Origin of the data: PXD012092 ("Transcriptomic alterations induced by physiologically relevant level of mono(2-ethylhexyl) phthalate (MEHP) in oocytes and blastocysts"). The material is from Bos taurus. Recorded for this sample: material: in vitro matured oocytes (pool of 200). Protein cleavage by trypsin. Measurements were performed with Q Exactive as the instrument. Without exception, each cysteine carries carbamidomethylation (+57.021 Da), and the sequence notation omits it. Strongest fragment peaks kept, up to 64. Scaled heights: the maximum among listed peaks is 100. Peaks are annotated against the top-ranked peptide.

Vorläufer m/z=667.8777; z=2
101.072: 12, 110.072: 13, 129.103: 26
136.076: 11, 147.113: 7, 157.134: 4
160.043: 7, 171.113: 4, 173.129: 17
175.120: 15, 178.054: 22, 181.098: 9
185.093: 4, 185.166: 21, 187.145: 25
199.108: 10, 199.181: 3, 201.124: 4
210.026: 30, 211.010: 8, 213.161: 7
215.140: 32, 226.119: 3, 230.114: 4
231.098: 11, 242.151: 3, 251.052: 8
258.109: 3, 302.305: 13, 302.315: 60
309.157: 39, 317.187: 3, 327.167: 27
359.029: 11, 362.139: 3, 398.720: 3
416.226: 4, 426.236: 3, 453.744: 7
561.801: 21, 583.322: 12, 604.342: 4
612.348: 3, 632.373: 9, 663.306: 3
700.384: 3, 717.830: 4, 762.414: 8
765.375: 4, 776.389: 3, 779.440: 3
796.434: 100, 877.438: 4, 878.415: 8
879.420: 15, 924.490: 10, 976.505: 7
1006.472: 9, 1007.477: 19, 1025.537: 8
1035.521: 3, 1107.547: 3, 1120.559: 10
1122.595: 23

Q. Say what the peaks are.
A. {"175.120": "y1", "416.226": "y4", "612.348": "y6", "796.434": "y8", "398.720": "y8²⁺", "924.490": "y9", "1025.537": "y10", "1122.595": "y11", "561.801": "y11²⁺", "213.161": "b2", "453.744": "y9-H2O²⁺", "185.166": "a2", "309.157": "PTQ-H2O internal", "327.167": "PTQ internal", "101.072": "Q immonium"}

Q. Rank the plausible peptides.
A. VLPTQPSPVGPSR (99%)

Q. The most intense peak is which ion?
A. At m/z 796.434: y8, corresponding to the last 8 residues (PSPVGPSR), charge 1+.

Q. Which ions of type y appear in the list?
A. y1, y4, y6, y8, y9, y10 and y11.